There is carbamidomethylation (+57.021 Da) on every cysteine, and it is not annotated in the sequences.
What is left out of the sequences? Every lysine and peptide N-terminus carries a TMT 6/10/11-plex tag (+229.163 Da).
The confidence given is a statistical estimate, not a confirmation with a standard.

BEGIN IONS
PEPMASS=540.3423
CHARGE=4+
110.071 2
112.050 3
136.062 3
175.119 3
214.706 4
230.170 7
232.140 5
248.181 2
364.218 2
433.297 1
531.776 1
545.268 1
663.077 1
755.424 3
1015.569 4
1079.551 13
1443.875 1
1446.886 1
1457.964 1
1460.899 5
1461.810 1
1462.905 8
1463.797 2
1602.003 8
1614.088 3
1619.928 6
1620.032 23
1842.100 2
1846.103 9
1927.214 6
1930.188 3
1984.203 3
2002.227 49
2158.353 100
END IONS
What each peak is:
mz,ion
2158.353,p
230.170,cleaved tag
1927.214,b10
232.140,y2
175.119,y1
1614.088,b7
545.268,y5
Candidates: {"KKGSPAKPSEGR": "fairly confident, 90%"}
Modified residues: only the fixed ones
Formula: C84[13C]16H172N22[15N]4O25
Precursor error: -0.2 ppm
Explained intensity: 44%
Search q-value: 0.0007
Protein match: Isoform 2 of NADH dehydrogenase [ubiquinone] flavoprotein 3, mitochondrial (NDUFV3, P56181-2)
Residues the ladder does not order: K1-K7, P8-E10

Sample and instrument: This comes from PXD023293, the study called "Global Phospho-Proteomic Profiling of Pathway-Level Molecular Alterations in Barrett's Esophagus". The origin of the sample is Homo sapiens. Sample conditions: material: esophageal biopsy; multiplexed: Barrett's esophagus, paired adjacent normal and non-Barrett's control biopsies. Digestion enzyme: trypsin. Acquisition was done on Q Exactive HF-X. Fragments with a clear isotope pattern were recalculated as singly charged ions.